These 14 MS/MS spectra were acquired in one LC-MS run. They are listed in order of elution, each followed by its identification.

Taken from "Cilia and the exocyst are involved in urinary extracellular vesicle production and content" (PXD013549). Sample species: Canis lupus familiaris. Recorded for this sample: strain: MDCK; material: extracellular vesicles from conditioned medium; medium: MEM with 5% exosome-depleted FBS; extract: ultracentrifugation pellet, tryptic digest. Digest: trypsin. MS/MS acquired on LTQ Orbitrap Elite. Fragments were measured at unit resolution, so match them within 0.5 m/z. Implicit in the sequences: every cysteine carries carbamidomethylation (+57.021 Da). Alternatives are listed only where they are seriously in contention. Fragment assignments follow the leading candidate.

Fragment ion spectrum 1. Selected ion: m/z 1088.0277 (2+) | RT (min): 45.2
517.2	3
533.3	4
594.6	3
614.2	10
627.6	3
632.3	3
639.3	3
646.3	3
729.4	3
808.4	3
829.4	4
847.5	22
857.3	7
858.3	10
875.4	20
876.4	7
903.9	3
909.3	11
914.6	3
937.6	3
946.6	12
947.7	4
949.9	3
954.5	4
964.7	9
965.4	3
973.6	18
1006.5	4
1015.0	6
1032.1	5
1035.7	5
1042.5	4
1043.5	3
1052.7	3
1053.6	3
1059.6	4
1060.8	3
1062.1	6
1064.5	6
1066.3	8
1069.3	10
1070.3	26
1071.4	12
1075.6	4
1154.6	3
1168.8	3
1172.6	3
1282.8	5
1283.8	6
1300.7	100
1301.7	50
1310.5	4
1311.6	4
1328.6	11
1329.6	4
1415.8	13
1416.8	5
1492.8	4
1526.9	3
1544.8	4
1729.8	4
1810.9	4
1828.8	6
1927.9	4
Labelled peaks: 1300.7 y12; 1301.7 y12 isotope; 847.5 y8; 875.4 b8; 973.6 y18++; 1415.8 y13; 946.6 y9; 1328.6 b12; 909.3 y17++; 614.2 b6-H2O; 858.3 b8-NH3; 964.7 b18++ or y18-H2O++; 857.3 b8-H2O; 876.4 b8 isotope; 1283.8 y12-NH3; 1828.8 b17; 1282.8 y12-H2O; 1416.8 y13 isotope; 829.4 y8-H2O; 954.5 b9-H2O; 1810.9 b17-H2O; 1075.6 y10; 1311.6 b12-NH3; 1329.6 b12 isotope; 533.3 y5; 1310.5 b12-H2O; 947.7 y9 isotope; 632.3 b6
Likeliest peptide: TQESGEQDPQEVGKESVVTK
Confidence: 99%
Next best: none

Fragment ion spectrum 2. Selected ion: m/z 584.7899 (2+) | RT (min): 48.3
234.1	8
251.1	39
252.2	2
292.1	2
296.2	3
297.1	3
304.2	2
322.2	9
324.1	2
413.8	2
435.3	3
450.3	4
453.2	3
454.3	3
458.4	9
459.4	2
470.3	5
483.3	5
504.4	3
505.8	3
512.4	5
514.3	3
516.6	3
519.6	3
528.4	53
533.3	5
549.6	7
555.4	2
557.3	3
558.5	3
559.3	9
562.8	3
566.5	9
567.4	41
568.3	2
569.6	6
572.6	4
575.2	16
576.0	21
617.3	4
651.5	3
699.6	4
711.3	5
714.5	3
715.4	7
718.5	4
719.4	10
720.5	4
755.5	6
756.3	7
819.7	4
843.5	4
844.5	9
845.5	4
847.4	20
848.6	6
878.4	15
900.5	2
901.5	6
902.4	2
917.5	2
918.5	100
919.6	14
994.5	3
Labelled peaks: 918.5 y7; 528.4 y8++; 251.1 b2; 576.0 parent-H2O++; 847.4 y6; 919.6 y7 isotope; 719.4 y5; 559.3 y4; 322.2 b3; 458.4 y3; 234.1 b2-NH3; 901.5 y7-NH3; 848.6 y6 isotope; 711.3 b6; 450.3 b4; 720.5 y5 isotope; 994.5 b8; 902.4 y7-NH3 isotope; 900.5 y7-H2O; 459.4 y3 isotope; 304.2 b3-H2O
Likeliest peptide: LHAQCTPWR
Confidence: 99%
Next best: none

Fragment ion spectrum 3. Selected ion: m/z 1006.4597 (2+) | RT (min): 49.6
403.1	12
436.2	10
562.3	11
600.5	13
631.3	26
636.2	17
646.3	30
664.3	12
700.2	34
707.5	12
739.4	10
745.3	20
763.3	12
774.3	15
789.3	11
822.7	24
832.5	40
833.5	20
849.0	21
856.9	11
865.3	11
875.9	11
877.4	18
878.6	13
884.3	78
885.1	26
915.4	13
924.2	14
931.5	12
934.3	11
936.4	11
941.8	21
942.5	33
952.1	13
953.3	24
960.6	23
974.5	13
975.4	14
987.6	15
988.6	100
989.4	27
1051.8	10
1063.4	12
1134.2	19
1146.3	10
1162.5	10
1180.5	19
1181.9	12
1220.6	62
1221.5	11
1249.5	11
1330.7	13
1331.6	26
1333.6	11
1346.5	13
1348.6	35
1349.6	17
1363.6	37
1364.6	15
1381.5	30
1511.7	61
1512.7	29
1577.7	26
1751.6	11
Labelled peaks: 884.3 y16++; 1220.6 y11; 1511.7 y13; 832.5 y8; 1363.6 b12-H2O; 1348.6 y12; 646.3 b6-H2O; 1381.5 b12; 1512.7 y13 isotope; 1331.6 y12-NH3; 631.3 y6; 1577.7 b14; 849.0 y15++; 833.5 y8 isotope; 745.3 y7; 1180.5 b10; 636.2 a6; 1349.6 y12 isotope; 774.3 b7-H2O; 1330.7 y12-H2O; 664.3 b6; 1063.4 b9-H2O; 931.5 y9; 1249.5 b11-H2O; 1221.5 y11 isotope; 934.3 b8-H2O; 1162.5 b10-H2O
Likeliest peptide: EDAGKYQCEVSNPVSSNK
Confidence: 99%
Next best: none
Organism: Canis lupus

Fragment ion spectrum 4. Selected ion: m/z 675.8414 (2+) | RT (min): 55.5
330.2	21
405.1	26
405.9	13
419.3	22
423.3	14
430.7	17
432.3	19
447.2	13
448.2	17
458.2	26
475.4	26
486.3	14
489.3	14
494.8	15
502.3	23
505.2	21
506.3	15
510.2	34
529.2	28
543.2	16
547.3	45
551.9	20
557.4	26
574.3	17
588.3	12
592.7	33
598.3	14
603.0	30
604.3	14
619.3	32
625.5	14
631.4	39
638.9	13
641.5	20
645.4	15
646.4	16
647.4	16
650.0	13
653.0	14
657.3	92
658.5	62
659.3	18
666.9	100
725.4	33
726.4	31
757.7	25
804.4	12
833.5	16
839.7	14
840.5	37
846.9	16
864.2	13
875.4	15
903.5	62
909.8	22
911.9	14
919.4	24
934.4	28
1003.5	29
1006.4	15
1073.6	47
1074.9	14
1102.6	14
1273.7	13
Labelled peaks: 666.9 parent-H2O++; 840.5 y8; 725.4 y7; 1003.5 y9; 919.4 b8; 502.3 y9++; 330.2 b3-H2O; 551.9 y10++; 432.3 y4; 1006.4 b9; 1102.6 y10; 598.3 a5; 588.3 y6
Likeliest peptide: FTVYDHGVSPTK
Confidence: 99%
Next best: none

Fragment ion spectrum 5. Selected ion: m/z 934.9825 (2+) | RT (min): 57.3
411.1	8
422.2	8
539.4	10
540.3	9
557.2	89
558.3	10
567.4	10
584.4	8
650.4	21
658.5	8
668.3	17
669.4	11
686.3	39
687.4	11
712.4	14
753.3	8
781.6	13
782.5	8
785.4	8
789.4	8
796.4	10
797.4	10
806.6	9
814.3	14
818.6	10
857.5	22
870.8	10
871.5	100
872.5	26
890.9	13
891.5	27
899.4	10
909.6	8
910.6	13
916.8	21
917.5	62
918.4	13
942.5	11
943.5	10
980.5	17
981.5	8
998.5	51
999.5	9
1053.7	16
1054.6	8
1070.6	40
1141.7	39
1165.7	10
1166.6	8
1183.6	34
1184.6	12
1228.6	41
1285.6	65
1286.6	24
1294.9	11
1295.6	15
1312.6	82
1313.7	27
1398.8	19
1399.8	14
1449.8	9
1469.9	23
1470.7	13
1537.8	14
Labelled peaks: 871.5 y9; 557.2 y6; 1312.6 b14; 1285.6 y14; 998.5 b11; 1228.6 y13; 1070.6 y11; 1141.7 y12; 686.3 y7; 1183.6 b13; 1313.7 b14 isotope; 872.5 y9 isotope; 1286.6 y14 isotope; 1469.9 y16; 1398.8 y15; 980.5 b11-H2O; 668.3 y7-H2O; 1295.6 b14-NH3; 1537.8 b17; 814.3 y8; 1399.8 y15 isotope; 781.6 b9-H2O; 1470.7 y16 isotope; 910.6 b10-NH3; 1184.6 b13 isotope; 942.5 y10; 687.4 y7 isotope; 539.4 y6-H2O; 797.4 y8-NH3; 567.4 b6-NH3; 1165.7 b13-H2O; 558.3 y6 isotope; 796.4 y8-H2O; 999.5 b11 isotope; 1449.8 b16-NH3; 584.4 b6; 909.6 b10-H2O
Likeliest peptide: TNAIALGSAQAGQEPGAGQK
Confidence: 99%
Next best: none
Organism: Canis lupus

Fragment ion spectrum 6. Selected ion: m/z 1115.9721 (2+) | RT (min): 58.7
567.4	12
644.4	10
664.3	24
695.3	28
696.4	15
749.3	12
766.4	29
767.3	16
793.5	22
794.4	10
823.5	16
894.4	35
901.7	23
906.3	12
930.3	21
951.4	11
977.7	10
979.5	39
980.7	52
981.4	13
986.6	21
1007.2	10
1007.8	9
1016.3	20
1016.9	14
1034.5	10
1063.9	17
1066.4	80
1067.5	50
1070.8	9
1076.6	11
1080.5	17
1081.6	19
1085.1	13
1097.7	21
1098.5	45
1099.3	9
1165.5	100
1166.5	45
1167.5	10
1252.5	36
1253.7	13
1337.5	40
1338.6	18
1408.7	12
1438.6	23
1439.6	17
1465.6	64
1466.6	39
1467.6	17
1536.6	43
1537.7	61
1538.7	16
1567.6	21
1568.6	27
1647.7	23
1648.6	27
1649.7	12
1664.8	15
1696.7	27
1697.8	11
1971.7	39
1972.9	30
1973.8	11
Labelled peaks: 1165.5 y9; 1066.4 b12; 1465.6 y13; 980.7 y18++; 1067.5 b12 isotope; 1166.5 y9 isotope; 1536.6 y14; 1337.5 y11; 1971.7 b19; 979.5 y7; 1466.6 y13 isotope; 1252.5 b14; 894.4 b10; 1972.9 b19 isotope; 766.4 b8; 695.3 b7; 1648.6 y15-NH3 isotope; 1696.7 b17; 664.3 y5; 901.7 y16++; 1438.6 b15; 1647.7 y15-NH3; 793.5 y6; 986.6 b19++; 1567.6 b16; 1338.6 y11 isotope; 1080.5 y20++; 1439.6 b15 isotope; 823.5 b9; 767.3 b8 isotope; 696.4 b7 isotope; 1664.8 y15; 1253.7 b14 isotope; 567.4 b6; 749.3 b8-NH3; 1697.8 b17 isotope; 951.4 b11; 794.4 y6 isotope
Likeliest peptide: AEATGHQAGAGDGEWEECDIK
Confidence: 99%
Next best: none
Organism: Canis lupus

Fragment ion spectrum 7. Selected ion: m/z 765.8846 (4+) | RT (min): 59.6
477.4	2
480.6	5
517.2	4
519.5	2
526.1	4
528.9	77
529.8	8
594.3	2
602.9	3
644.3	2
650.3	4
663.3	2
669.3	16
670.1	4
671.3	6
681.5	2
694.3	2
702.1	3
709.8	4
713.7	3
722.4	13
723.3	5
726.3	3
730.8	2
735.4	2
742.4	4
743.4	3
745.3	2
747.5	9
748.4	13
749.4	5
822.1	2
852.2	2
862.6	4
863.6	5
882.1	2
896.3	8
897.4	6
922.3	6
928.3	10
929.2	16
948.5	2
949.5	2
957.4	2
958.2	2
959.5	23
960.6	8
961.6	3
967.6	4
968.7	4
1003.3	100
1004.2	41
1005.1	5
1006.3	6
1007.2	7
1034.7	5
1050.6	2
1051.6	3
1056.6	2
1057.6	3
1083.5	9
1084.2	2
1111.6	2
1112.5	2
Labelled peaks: 1003.3 b24++; 528.9 y10++; 959.5 y9; 929.2 y19++; 669.3 b24+++; 1083.5 y23++; 747.5 y7; 896.3 b11; 960.6 y9 isotope; 1006.3 y21++; 1034.7 y22++; 742.4 b9; 1051.6 b25++; 1056.6 y10; 1111.6 y24++; 1050.6 b13
Likeliest peptide: AAHPGPGPGPGPGPGPGPRPGPAAPPDGGDETLR
Confidence: 90%
Next best: none
Organism: Canis lupus

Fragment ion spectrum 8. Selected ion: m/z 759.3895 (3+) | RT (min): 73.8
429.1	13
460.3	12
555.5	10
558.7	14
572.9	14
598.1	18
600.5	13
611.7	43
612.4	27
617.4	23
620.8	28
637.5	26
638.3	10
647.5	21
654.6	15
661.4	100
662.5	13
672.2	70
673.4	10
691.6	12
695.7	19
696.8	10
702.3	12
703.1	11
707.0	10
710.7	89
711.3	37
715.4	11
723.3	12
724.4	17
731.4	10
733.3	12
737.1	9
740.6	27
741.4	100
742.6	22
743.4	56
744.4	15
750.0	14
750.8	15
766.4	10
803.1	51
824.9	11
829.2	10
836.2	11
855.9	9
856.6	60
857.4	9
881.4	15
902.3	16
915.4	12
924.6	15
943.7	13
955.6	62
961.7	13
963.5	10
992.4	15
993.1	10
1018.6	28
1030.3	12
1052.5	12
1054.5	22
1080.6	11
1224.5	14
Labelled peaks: 661.4 b13++; 710.7 b14++; 672.2 y6; 955.6 y9; 856.6 y8; 743.4 y7; 803.1 b16++; 611.7 b12++; 1054.5 y10; 924.6 y18++; 744.4 y7 isotope; 1224.5 y12; 429.1 b4; 1052.5 b10; 460.3 y4; 915.4 b9; 824.9 y16++; 555.5 b11++; 993.1 y19++; 673.4 y6 isotope; 857.4 y8 isotope
Likeliest peptide: SGFHQAASEHGLVVIAPDTSPR
Confidence: 99%
Next best: none
Organism: Canis lupus

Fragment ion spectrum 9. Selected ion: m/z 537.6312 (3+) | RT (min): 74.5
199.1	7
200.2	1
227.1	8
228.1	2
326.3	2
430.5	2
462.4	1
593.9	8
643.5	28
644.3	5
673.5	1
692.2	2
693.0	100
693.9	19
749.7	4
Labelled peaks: 693.0 y12++; 643.5 y11++; 227.1 b2; 593.9 y10++; 199.1 a2; 749.7 y13++; 326.3 b3
Likeliest peptide: LLVVDPDADERLQK
Confidence: 90%
Next best: none

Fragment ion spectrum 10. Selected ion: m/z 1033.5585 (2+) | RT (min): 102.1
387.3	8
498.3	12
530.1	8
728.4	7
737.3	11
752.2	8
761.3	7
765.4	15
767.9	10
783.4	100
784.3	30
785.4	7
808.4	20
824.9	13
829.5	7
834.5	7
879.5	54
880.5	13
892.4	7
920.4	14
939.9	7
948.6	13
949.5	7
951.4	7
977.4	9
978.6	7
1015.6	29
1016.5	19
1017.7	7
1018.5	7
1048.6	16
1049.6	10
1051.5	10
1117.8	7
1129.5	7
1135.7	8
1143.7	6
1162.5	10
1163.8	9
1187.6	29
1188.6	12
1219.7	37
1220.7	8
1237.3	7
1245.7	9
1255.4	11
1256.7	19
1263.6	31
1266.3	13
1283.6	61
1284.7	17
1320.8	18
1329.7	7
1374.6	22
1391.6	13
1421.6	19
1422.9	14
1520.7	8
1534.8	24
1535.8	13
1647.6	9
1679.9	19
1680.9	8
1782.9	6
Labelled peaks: 783.4 y7; 1283.6 b13; 1219.7 y12; 784.3 y7 isotope; 1534.8 y15; 1421.6 y14; 1679.9 b17; 1320.8 y13; 1284.7 b13 isotope; 1048.6 y10; 765.4 y7-H2O; 920.4 y8; 1535.8 y15 isotope; 824.9 y16++; 767.9 y15++; 1162.5 y11; 1049.6 y10 isotope; 977.4 y9; 1647.6 y16; 387.3 y3; 1220.7 y12 isotope; 1680.9 b17 isotope; 829.5 b8-H2O; 978.6 y9 isotope; 1018.5 b10; 1129.5 b12-NH3; 728.4 b7-H2O
Likeliest peptide: AYALILTTGNAGHPSPDVLR
Confidence: 99%
Next best: none

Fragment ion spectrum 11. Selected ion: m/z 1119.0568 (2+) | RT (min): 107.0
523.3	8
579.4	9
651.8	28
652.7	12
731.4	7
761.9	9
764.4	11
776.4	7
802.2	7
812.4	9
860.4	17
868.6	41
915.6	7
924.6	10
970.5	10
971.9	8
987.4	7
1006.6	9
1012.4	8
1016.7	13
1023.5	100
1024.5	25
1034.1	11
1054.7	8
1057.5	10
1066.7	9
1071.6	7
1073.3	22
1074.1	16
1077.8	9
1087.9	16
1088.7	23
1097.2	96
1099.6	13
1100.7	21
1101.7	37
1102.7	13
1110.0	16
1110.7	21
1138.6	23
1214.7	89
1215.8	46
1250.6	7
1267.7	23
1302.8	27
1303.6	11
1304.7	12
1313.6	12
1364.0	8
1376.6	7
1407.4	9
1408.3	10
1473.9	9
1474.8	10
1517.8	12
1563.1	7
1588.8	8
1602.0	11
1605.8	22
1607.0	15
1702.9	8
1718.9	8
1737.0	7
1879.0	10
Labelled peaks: 1023.5 y8; 1214.7 b11; 1215.8 b11 isotope; 868.6 y14++; 1024.5 y8 isotope; 1267.7 y10; 1138.6 y9; 1605.8 y13-NH3; 1110.0 parent-H2O++; 1607.0 y13-NH3 isotope; 1099.6 b10; 1313.6 b12; 764.4 y6; 924.6 y7; 970.5 b9; 1006.6 y8-NH3; 1718.9 y14-NH3; 1250.6 y10-NH3; 1071.6 a10; 776.4 y12++
Likeliest peptide: TTVAELAQREDVCQYLQGR
Confidence: 90%
Next best: none
Organism: Canis lupus

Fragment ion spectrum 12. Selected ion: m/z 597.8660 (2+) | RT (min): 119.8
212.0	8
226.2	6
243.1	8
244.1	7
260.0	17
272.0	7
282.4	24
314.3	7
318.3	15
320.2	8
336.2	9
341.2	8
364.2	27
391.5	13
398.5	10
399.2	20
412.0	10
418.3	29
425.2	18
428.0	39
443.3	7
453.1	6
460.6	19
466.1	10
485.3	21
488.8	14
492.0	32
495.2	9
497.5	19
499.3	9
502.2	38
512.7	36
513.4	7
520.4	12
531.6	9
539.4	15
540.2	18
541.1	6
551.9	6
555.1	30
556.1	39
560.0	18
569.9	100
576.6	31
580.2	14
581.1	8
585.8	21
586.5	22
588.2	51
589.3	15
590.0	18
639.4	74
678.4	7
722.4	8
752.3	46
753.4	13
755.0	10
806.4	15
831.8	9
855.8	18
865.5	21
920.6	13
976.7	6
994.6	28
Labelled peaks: 639.4 y5; 752.3 y6; 556.1 b5; 502.2 y4; 994.6 y8; 865.5 y7; 485.3 y4-NH3; 425.2 b4-H2O; 806.4 b7; 753.4 y6 isotope; 320.2 y5++; 443.3 b4; 976.7 y8-H2O
Likeliest peptide: SLEILHILTR
Confidence: 99%
Next best: none

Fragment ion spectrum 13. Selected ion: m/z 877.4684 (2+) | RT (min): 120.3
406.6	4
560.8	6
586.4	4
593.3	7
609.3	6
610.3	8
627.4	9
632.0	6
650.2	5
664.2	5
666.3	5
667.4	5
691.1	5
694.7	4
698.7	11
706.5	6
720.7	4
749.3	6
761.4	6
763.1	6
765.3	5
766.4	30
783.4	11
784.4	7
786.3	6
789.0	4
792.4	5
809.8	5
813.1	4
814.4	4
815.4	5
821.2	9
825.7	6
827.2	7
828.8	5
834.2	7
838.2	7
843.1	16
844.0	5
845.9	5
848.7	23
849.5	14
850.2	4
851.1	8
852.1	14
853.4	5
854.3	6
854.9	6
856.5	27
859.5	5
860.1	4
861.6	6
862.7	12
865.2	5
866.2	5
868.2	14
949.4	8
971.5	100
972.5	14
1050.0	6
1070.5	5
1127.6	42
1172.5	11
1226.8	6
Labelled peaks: 971.5 y8; 1127.6 y10; 766.4 b8-NH3; 856.5 y7-H2O; 972.5 y8 isotope; 783.4 b8; 627.4 b6; 610.3 b6-NH3; 784.4 b8 isotope; 1226.8 y11; 609.3 b6-H2O; 761.4 y6; 666.3 b7-H2O; 1070.5 y9
Likeliest peptide: EVANNVGVPLQDLMVR
Confidence: 90%
Next best: none

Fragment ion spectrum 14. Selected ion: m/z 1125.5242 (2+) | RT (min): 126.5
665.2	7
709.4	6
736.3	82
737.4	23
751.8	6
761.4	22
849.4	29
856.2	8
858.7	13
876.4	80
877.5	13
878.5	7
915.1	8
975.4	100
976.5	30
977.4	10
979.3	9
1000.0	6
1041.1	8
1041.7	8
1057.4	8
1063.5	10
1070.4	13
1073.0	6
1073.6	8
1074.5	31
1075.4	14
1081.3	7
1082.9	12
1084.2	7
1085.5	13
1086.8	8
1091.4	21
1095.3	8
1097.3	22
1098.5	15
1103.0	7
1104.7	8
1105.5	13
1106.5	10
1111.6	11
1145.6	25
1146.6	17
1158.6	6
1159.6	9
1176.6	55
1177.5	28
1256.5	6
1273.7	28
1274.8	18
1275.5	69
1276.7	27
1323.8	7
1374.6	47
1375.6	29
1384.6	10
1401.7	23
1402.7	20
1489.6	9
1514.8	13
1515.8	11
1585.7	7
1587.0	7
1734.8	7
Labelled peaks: 975.4 y9; 736.3 b6; 876.4 y8; 1275.5 b11; 1176.6 b10; 1374.6 b12; 1074.5 y10; 976.5 y9 isotope; 1375.6 b12 isotope; 849.4 b7; 1177.5 b10 isotope; 1273.7 y12; 1276.7 b11 isotope; 1145.6 y11; 1401.7 y13; 737.4 b6 isotope; 761.4 y7; 1402.7 y13 isotope; 1274.8 y12 isotope; 1146.6 y11 isotope; 1075.4 y10 isotope; 1105.5 b9; 1514.8 y14; 877.5 y8 isotope; 1515.8 y14 isotope; 977.4 b8; 1106.5 b9 isotope; 1384.6 y13-NH3; 1489.6 b13; 915.1 y17++; 1585.7 y15; 665.2 b5; 1158.6 b10-H2O
Likeliest peptide: (-17.03)-QFYDQALQQAVVDDEANNAK
Confidence: 99%
Next best: none